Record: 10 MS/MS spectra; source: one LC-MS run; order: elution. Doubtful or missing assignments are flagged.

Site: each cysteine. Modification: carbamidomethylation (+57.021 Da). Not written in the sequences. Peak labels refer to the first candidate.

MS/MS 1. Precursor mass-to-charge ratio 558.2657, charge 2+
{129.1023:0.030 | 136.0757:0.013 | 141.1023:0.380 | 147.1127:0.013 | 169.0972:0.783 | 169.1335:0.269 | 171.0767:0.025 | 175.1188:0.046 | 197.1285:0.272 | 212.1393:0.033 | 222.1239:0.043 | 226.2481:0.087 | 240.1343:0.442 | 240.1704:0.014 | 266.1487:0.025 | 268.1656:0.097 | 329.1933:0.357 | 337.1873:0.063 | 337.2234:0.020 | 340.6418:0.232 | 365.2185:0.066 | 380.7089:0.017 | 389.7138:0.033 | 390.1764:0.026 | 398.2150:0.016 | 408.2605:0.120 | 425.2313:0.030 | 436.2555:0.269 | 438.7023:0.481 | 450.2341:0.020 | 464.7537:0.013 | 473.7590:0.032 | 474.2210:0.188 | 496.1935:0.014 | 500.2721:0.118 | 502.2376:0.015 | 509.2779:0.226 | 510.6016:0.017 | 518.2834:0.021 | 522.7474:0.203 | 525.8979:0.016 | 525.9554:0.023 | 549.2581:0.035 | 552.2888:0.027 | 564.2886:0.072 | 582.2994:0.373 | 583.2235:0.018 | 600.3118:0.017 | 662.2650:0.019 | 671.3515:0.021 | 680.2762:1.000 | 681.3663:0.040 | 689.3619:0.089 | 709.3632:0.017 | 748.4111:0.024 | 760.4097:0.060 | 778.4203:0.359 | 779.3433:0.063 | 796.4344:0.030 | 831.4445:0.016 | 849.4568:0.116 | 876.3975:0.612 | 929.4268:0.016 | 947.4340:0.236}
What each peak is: 141.1023 a2+, 169.0972 b2+, 169.1335 int PV-CO, 175.1188 y1+, 197.1285 int PV, 212.1393 a3+, 222.1239 b3-H2O+, 240.1343 b3+, 266.1487 int PAP, 268.1656 int APV, 329.1933 y3+, 337.1873 b4+, 340.6418 y6++, 365.2185 int PAPV, 389.7138 y8-H3PO4++, 390.1764 y7++, 398.2150 y4-H3PO4+, 408.2605 a5+, 425.2313 y9-H3PO4++, 436.2555 b5+, 438.7023 y8++, 473.7590 y10-H3PO4++, 474.2210 y9++, 496.1935 y4+, 509.2779 parent-H3PO4++, 522.7474 y10++, 549.2581 parent-H2O++, 582.2994 y6-H3PO4+, 583.2235 y5+, 662.2650 y6-H2O+, 680.2762 y6+, 681.3663 y7-H3PO4+, 689.3619 b8-H3PO4+, 778.4203 y8-H3PO4+, 779.3433 y7+, 849.4568 y9-H3PO4+, 876.3975 y8+, 929.4268 y9-H2O+, 947.4340 y9+
Peptide candidates:
1) APAPVPSS[+79.9663]PGR	very high, 98%
Mods: phosphorylation on S8
Precursor mass error: -0.3 ppm
Order not shown by the fragments: P9-G10

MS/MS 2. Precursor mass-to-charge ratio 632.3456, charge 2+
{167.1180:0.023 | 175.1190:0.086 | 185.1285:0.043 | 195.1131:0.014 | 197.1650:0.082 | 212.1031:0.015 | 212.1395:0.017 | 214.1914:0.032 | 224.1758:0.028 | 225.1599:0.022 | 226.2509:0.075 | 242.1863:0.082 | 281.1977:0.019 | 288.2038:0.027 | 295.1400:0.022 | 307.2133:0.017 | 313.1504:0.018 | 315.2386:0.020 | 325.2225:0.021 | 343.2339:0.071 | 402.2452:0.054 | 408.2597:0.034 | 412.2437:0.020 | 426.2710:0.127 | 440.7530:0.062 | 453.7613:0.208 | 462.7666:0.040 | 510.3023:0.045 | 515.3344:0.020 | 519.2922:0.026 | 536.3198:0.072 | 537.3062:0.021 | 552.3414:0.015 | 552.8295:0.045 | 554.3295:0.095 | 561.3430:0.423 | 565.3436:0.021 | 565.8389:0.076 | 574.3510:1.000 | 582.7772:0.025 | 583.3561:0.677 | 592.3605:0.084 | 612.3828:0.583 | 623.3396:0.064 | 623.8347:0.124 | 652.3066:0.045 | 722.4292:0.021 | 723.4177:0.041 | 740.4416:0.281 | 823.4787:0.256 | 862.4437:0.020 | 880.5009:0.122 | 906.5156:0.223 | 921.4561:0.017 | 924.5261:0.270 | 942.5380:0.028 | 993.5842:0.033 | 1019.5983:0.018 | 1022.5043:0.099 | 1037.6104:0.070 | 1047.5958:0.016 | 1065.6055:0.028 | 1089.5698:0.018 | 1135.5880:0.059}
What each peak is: 175.1190 y1+, 214.1914 a2+, 224.1758 b2-H2O+, 225.1599 b2-NH3+, 242.1863 b2+, 288.2038 y2+, 315.2386 a3+, 325.2225 b3-H2O+, 343.2339 b3+, 402.2452 y3+, 412.2437 y7-H3PO4++, 426.2710 b4-H3PO4+, 462.7666 y8-H3PO4++, 515.3344 y4+, 554.3295 b5-H3PO4+, 583.3561 parent-H3PO4++, 612.3828 y5+, 623.3396 parent-H2O++, 623.8347 parent-NH3++, 652.3066 b5+, 723.4177 y6-NH3+, 740.4416 y6+, 823.4787 y7-H3PO4+, 862.4437 b7+, 921.4561 y7+, 924.5261 y8-H3PO4+, 1022.5043 y8+, 1037.6104 y9-H3PO4+, 1089.5698 b9+, 1135.5880 y9+
Peptide candidates:
1) KITT[+79.9663]QPINIR	very high, 99%
Mods: phosphorylation on T4
Precursor mass error: +1.5 ppm
Order not shown by the fragments: none

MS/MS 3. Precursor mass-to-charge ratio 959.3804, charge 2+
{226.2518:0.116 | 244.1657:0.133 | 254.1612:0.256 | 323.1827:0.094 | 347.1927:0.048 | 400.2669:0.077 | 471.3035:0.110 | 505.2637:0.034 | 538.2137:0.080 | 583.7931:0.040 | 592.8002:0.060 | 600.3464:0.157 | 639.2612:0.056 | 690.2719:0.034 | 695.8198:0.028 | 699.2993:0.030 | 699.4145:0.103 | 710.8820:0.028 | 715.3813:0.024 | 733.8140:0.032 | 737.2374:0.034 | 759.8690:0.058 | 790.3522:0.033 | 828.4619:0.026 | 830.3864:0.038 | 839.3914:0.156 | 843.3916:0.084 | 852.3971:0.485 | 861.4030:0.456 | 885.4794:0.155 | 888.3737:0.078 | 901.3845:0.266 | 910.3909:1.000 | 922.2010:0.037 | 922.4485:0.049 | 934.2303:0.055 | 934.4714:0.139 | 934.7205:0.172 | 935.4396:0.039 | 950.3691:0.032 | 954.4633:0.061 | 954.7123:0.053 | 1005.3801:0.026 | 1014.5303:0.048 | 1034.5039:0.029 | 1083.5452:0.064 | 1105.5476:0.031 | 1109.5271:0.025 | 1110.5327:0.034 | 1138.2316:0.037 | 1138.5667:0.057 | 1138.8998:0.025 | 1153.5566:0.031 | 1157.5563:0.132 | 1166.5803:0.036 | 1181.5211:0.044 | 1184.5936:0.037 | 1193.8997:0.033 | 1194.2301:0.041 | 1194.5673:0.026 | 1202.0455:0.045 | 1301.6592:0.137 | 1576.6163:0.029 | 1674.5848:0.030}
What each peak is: 244.1657 y2+, 400.2669 y3+, 471.3035 y4+, 538.2137 b5-H3PO4+, 592.8002 y11-H3PO4++, 600.3464 y5+, 639.2612 b6-H3PO4+, 699.2993 y12++, 699.4145 y6+, 733.8140 y13-H3PO4++, 737.2374 b6+, 790.3522 y14-H3PO4++, 828.4619 y7+, 885.4794 y8+, 910.3909 parent-H3PO4++, 950.3691 parent-H2O++, 1014.5303 y9+, 1083.5452 y10-H3PO4+, 1181.5211 y10+, 1184.5936 y11-H3PO4+, 1576.6163 b14-H3PO4+, 1674.5848 b14+
Peptide candidates:
1) [-17.0265]-QELS[+79.9663]DTS[+79.9663]EGEVEARPK	very high, 99%
Mods: cyclisation to pyroglutamate on the N-terminus, phosphorylation on S4 and phosphorylation on S7
Precursor mass error: +1.1 ppm
Order not shown by the fragments: Q1-S4, D5-T6, P15-K16

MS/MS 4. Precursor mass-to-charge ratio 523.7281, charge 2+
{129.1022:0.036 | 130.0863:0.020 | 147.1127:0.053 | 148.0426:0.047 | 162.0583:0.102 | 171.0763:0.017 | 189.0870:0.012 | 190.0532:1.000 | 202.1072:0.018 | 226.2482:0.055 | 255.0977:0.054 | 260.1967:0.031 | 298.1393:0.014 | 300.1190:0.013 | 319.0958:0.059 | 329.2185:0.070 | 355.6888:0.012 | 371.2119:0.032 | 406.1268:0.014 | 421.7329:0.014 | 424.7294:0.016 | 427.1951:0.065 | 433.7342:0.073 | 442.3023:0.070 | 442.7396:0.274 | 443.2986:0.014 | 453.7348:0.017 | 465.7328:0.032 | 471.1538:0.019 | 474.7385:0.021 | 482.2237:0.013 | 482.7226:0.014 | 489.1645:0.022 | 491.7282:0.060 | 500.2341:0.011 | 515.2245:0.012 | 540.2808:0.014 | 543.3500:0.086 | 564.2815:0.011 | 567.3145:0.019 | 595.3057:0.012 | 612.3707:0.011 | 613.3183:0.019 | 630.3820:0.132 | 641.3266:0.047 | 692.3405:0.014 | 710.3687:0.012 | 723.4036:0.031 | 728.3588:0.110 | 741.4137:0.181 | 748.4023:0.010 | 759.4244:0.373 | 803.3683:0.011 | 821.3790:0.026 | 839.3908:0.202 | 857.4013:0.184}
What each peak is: 129.1022 y1-H2O+, 130.0863 y1-NH3+, 147.1127 y1+, 162.0583 a1+, 171.0763 int ST-H2O, 189.0870 int ST, 190.0532 b1+, 255.0977 b2-CH4SO+, 260.1967 y2+, 319.0958 b2+, 329.2185 y3-H3PO4+, 406.1268 b3+, 427.1951 y3+, 442.3023 y4-H3PO4+, 474.7385 parent-H3PO4++, 489.1645 b4-H2O+, 491.7282 parent-CH4SO++, 540.2808 y4+, 543.3500 y5-H3PO4+, 630.3820 y6-H3PO4+, 641.3266 y5+, 728.3588 y6+, 759.4244 y7-H3PO4+, 839.3908 y7-H2O+, 857.4013 y7+
Peptide candidates:
1) [+42.0106]-M[+15.9949]ESTIS[+79.9663]LK	very high, 99%
Mods: acetylation on the N-terminus, oxidation on M1 and phosphorylation on S6
Precursor mass error: +1.3 ppm
Order not shown by the fragments: none

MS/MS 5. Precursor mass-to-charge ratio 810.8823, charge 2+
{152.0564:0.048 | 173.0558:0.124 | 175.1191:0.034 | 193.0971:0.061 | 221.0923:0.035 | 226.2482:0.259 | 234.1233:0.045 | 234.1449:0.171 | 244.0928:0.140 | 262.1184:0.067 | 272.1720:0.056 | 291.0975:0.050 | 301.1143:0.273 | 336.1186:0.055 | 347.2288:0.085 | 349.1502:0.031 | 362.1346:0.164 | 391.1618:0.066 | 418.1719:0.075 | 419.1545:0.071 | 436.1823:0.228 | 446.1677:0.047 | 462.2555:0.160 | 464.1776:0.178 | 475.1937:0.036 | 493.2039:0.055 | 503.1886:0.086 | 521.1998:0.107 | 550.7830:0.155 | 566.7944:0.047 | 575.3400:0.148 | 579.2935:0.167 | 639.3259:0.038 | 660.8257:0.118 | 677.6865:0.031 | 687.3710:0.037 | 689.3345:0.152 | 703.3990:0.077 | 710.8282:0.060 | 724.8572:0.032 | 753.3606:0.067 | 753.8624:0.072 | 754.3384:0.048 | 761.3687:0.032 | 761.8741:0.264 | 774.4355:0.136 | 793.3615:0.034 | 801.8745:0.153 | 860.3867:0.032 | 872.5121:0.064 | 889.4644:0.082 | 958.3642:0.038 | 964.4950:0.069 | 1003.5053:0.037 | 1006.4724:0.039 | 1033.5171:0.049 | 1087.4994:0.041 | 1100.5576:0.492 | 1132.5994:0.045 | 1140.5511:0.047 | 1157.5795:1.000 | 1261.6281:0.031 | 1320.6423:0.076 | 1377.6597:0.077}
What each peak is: 173.0558 b2+, 193.0971 int GY-CO, 221.0923 int GY, 234.1449 y2+, 244.0928 b3+, 301.1143 b4+, 347.2288 y3+, 349.1502 int GAGY, 436.1823 a5+, 446.1677 b5-H2O+, 462.2555 y4+, 464.1776 b5+, 493.2039 a6+, 503.1886 b6-H2O+, 521.1998 b6+, 550.7830 y10++, 575.3400 y5+, 579.2935 y11++, 660.8257 y12++, 689.3345 y13++, 703.3990 y6+, 724.8572 y14++, 753.3606 y15++, 753.8624 y15++ M+1, 774.4355 y7+, 801.8745 parent-H2O++, 889.4644 y8+, 1003.5053 y9+, 1100.5576 y10+, 1140.5511 y11-NH3+, 1157.5795 y11+, 1320.6423 y12+, 1377.6597 y13+
Peptide candidates:
1) DGAGYGPNDAQLDLSK	very high, 99%
Mods: none
Precursor mass error: +4.5 ppm
Order not shown by the fragments: S15-K16

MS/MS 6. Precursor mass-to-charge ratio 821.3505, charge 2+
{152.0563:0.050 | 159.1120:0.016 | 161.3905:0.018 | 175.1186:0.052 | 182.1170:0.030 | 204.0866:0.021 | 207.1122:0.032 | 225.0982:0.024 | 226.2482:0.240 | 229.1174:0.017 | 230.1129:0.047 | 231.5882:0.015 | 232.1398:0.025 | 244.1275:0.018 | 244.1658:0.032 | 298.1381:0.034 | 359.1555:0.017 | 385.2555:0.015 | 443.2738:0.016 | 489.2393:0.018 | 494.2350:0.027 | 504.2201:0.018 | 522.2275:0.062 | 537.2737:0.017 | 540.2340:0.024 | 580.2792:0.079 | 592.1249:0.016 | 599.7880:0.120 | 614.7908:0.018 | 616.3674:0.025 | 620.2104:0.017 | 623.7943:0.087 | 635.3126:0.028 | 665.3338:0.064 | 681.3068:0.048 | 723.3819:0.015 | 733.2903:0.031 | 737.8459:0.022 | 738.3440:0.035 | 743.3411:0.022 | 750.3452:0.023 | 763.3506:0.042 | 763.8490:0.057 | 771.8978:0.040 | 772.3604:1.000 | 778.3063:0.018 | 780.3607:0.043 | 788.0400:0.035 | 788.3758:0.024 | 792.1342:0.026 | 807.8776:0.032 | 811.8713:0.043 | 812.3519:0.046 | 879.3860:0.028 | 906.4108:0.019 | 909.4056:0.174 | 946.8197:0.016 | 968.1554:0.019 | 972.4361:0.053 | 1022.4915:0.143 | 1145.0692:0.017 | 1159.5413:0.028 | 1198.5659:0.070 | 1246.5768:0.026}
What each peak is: 175.1186 y1+, 225.0982 int SH, 229.1174 int LD, 232.1398 y2+, 298.1381 b3-H3PO4+, 504.2201 b9-H3PO4++, 522.2275 b5-H3PO4+, 537.2737 y5+, 580.2792 y10++, 614.7908 y11-H2O++, 620.2104 b5+, 623.7943 y11++, 635.3126 b6-H3PO4+, 665.3338 y6+, 681.3068 y12++, 733.2903 b6+, 737.8459 y13++, 738.3440 y13++ M+1, 772.3604 parent-H3PO4++, 780.3607 y7+, 812.3519 parent-H2O++, 879.3860 b8-H3PO4+, 909.4056 y8+, 1022.4915 y9+, 1159.5413 y10+, 1246.5768 y11+
Peptide candidates:
1) S[+79.9663]LDSHIEDQFASGR	very high, 99%
Mods: phosphorylation on S1
Precursor mass error: +2.0 ppm
Order not shown by the fragments: F10-S12

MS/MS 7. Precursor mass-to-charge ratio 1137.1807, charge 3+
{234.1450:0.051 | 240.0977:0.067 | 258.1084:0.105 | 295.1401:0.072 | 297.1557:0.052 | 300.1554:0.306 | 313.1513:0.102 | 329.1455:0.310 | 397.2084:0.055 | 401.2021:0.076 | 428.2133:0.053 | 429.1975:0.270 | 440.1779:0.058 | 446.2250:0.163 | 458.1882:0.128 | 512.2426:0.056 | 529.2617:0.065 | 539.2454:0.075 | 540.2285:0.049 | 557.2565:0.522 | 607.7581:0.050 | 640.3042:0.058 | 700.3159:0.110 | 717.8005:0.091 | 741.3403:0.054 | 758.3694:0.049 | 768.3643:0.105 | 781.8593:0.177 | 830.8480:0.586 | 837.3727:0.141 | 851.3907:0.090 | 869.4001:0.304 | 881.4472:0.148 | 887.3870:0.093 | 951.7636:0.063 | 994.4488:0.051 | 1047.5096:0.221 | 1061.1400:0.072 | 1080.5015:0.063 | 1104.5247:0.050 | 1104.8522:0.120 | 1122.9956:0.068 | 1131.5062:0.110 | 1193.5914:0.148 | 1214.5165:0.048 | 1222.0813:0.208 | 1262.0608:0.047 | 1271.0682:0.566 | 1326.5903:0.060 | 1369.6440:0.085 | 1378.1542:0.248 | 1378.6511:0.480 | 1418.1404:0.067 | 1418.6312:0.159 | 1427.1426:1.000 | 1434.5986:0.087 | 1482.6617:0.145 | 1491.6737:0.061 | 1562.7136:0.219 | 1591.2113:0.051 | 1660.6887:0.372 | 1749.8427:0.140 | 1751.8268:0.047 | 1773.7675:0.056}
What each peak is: 234.1450 y2+, 240.0977 int EQ-H2O, 258.1084 int EQ, 295.1401 int QPS-H2O, 297.1557 int QPA, 300.1554 b3+, 313.1513 int QPS, 329.1455 int AEQ, 397.2084 y3+, 401.2021 a4+, 429.1975 b4+, 458.1882 int EAEQ, 512.2426 int PAQSQ, 529.2617 a5+, 539.2454 b5-H2O+, 540.2285 b5-NH3+, 557.2565 b5+, 607.7581 y10++, 640.3042 y11-H3PO4++, 700.3159 y6+, 717.8005 y12++, 741.3403 b7+, 781.8593 y14-H3PO4++, 830.8480 y14++, 837.3727 y7+, 851.3907 b8-H2O+, 869.4001 b8+, 887.3870 y15++, 1047.5096 y9+, 1061.1400 y28+++, 1104.5247 parent-H3PO4+++, 1104.8522 parent-H3PO4+++ M+1, 1122.9956 y19++, 1131.5062 parent-NH3+++, 1214.5165 y10+, 1222.0813 y22-H3PO4++, 1262.0608 y22-H2O++, 1271.0682 y22++, 1326.5903 y23-NH3++, 1378.1542 y25-H3PO4++, 1378.6511 y25-H3PO4++ M+1, 1418.1404 y25-H2O++, 1418.6312 y25-NH3++, 1427.1426 y25++, 1434.5986 y12+, 1482.6617 y26-NH3++, 1491.6737 b14-NH3+, 1562.7136 y14-H3PO4+, 1591.2113 y28++, 1660.6887 y14+, 1749.8427 b16+, 1773.7675 y15+
Peptide candidates:
1) VEAEQPSQPAQSQQQLPEGYS[+79.9663]PIHSSEYSK	very high, 99%
Mods: phosphorylation on S21
Precursor mass error: +1.6 ppm
Order not shown by the fragments: V1-E2, P6-S7, P9-Q11, S12-Q15, P17-E18, G19-Y20, P22-I23, S25-E27, S29-K30

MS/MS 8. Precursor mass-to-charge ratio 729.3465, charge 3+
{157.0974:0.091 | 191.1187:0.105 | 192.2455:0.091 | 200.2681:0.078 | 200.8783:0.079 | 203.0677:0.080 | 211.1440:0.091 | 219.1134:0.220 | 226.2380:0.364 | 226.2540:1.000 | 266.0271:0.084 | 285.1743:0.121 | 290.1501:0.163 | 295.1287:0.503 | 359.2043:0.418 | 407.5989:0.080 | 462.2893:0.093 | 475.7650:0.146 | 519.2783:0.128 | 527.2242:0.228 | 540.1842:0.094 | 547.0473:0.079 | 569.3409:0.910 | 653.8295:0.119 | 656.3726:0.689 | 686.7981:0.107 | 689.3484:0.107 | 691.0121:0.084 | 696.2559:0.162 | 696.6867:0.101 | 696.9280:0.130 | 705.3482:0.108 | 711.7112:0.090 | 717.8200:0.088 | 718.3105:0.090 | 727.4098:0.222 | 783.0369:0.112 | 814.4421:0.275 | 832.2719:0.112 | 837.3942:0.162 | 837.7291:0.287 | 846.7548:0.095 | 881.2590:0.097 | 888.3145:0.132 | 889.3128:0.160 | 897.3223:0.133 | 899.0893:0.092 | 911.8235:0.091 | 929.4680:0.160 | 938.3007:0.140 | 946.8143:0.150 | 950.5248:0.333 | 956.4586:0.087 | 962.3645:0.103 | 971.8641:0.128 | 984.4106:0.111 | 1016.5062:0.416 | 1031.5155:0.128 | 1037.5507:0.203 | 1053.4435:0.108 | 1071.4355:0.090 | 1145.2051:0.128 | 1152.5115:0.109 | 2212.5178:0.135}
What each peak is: 285.1743 y5++, 359.2043 y3+, 527.2242 b9-H2O++, 569.3409 y5+, 656.3726 y6+, 686.7981 b12++, 696.6867 parent-H3PO4+++, 727.4098 y7+, 814.4421 y8+, 929.4680 y9+, 984.4106 b8+, 1016.5062 y10+, 1053.4435 b9-H2O+, 1152.5115 b10-H2O+
Peptide candidates:
1) TS[+79.9663]SFRDPLSVSDSASPIPSR	low, 45%
2) T[+79.9663]SSFRDPLSVSDSASPIPSR	very low, 25%
3) TSS[+79.9663]FRDPLSVSDSASPIPSR	very low, 25%

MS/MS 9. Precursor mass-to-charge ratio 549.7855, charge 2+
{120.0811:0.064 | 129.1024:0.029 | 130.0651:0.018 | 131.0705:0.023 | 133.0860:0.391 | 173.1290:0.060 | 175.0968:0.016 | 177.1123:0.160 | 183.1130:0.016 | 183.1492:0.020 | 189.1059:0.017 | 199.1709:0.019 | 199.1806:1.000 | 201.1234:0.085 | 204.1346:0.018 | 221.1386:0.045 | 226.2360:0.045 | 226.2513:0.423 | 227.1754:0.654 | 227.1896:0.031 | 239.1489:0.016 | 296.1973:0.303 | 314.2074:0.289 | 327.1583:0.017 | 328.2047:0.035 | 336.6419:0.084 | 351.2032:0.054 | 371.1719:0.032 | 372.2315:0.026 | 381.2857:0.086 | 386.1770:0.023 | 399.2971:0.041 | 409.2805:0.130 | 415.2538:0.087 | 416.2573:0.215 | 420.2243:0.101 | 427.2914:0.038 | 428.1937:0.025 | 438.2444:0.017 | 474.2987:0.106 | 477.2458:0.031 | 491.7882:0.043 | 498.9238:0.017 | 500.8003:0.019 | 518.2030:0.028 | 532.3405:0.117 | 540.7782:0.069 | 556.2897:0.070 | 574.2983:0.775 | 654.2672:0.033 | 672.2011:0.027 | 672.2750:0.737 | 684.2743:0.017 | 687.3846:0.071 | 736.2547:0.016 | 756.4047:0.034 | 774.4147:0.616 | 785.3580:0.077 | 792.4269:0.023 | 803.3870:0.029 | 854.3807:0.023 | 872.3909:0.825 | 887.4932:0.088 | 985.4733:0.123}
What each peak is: 120.0811 imm. F, 129.1024 y1-H2O+, 173.1290 int LS-CO, 183.1130 int LS-H2O, 199.1806 a2+, 201.1234 int LS, 204.1346 y2+, 227.1754 b2+, 296.1973 b3-H2O+, 314.2074 b3+, 336.6419 y6++, 351.2032 y3+, 399.2971 a4+, 409.2805 b4-H2O+, 420.2243 y4-H3PO4+, 427.2914 b4+, 477.2458 y5-H3PO4+, 500.8003 parent-H3PO4++, 518.2030 y4+, 540.7782 parent-H2O++, 574.2983 y6-H3PO4+, 654.2672 y6-H2O+, 672.2750 y6+, 687.3846 y7-H3PO4+, 774.4147 y8-H3PO4+, 785.3580 y7+, 854.3807 y8-H2O+, 872.3909 y8+, 887.4932 y9-H3PO4+, 985.4733 y9+
Peptide candidates:
1) ILSLPGS[+79.9663]FGK	very high, 99%
Mods: phosphorylation on S7
Precursor mass error: +3.9 ppm
Order not shown by the fragments: P5-G6, G9-K10

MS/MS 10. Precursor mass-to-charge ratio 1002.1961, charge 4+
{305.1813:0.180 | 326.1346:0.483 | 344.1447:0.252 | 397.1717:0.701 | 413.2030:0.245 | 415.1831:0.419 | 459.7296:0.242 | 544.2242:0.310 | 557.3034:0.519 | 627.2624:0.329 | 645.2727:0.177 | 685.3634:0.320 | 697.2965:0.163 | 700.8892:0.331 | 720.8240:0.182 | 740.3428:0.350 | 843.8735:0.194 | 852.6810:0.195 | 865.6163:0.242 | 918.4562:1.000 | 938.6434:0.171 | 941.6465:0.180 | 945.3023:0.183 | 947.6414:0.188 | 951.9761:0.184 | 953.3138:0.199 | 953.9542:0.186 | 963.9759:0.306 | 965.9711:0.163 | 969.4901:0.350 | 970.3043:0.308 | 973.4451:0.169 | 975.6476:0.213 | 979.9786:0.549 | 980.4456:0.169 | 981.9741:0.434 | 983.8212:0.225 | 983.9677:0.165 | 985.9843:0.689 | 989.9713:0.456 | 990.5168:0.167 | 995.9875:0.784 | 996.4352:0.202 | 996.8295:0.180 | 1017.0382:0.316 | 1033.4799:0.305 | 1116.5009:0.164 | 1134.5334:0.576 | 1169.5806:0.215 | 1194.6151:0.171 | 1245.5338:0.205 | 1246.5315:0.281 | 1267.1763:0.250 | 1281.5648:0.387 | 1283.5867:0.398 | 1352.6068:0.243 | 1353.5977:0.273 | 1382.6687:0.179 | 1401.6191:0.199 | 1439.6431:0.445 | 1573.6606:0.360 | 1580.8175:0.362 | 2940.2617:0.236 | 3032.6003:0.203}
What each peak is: 305.1813 y3+, 326.1346 b3-H2O+, 344.1447 b3+, 397.1717 b4-H2O+, 415.1831 b4+, 459.7296 y9++, 544.2242 b5+, 627.2624 b6-H2O+, 645.2727 b6+, 740.3428 b7-H2O+, 918.4562 y9+, 973.4451 b9+, 1033.4799 y10+, 1134.5334 y11+, 1169.5806 b11-H2O+, 1281.5648 y12+, 1352.6068 y13+, 1439.6431 y14+
Peptide candidates:
1) [+42.0106]-AETAETINTTISS[+79.9663]PPPESESSTTISAM[+15.9949]TDPTSQEAASK	low, 40%
2) [+42.0106]-AETAETINTTISSPPPES[+79.9663]ESSTTISAM[+15.9949]TDPTSQEAASK	very low, 10%
3) [+42.0106]-AETAETINTTISSPPPESES[+79.9663]STTISAM[+15.9949]TDPTSQEAASK	very low, 10%
4) [+42.0106]-AETAETINTT[+79.9663]ISSPPPESESSTTISAM[+15.9949]TDPTSQEAASK	very low, 10%

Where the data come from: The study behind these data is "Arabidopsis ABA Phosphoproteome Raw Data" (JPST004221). Sample from Arabidopsis thaliana. The proteins were cleaved with trypsin. How were the spectra acquired? On Q Exactive, using HCD.